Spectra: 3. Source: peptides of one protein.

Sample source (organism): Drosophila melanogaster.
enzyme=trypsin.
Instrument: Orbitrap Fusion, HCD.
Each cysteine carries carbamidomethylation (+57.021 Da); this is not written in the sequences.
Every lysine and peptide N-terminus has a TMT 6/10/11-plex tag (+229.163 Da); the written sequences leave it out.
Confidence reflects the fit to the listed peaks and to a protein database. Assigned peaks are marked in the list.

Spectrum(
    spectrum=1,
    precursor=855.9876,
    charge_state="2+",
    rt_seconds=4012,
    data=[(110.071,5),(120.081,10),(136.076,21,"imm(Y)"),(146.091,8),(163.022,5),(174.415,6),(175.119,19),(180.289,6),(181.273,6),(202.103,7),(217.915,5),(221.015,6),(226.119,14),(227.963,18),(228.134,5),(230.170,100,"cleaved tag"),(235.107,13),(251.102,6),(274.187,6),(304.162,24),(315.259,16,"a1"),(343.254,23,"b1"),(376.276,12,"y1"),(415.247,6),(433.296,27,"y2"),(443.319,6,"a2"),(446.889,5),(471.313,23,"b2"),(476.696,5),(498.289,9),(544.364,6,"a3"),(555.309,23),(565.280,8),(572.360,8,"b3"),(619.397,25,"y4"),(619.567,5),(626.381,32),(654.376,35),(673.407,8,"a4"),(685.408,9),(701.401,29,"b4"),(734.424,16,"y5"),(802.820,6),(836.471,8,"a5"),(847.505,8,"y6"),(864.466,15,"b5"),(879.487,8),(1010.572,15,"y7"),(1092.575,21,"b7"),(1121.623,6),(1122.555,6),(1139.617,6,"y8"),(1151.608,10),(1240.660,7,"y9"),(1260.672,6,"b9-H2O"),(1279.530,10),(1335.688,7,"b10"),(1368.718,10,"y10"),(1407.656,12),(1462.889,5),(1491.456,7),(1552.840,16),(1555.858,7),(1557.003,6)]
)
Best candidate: LQTEYLDSVGK (very high, 99%)

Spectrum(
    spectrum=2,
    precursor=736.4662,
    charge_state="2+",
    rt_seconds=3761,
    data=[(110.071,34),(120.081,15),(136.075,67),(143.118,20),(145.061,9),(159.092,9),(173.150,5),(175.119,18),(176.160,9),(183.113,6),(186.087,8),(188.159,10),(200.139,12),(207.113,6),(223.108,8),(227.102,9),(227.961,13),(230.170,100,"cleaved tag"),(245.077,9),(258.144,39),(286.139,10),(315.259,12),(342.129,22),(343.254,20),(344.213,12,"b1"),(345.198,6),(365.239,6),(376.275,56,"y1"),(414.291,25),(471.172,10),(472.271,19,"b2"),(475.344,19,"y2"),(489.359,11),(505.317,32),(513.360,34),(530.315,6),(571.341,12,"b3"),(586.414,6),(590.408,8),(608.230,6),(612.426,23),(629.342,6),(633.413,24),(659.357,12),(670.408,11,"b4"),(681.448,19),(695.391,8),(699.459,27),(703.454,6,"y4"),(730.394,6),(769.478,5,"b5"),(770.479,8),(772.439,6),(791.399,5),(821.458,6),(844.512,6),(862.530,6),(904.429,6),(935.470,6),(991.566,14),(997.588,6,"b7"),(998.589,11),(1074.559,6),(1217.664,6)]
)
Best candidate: NQVVVLDVK (very high, 99%)

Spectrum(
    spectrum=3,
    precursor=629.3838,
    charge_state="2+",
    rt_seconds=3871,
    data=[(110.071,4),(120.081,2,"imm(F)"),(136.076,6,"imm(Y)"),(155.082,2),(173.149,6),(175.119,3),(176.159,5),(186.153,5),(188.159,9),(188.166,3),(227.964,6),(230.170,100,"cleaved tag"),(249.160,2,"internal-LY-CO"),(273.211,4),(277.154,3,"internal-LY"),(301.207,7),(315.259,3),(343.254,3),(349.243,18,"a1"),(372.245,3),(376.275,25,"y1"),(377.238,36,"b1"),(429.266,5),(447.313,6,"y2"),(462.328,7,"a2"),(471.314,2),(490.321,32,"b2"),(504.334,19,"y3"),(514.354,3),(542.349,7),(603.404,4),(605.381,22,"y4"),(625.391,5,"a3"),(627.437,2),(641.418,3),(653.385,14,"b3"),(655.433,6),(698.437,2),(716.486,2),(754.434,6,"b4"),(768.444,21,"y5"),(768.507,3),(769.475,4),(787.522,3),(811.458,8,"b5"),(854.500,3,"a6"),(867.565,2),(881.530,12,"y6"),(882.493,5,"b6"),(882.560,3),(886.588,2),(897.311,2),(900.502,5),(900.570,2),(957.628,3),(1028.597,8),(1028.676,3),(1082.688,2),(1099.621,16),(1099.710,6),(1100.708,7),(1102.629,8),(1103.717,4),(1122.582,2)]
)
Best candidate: FLYTGAK (very high, 99%)

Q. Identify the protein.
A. LD17611p (U3-55K, Q8MSW9).

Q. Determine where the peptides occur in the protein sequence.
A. LQTEYLDSVGK (126-136), FLYTGAK (174-180), NQVVVLDVK (469-477).

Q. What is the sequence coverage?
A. The coverage comes to 27 of 484 residues, or 6%.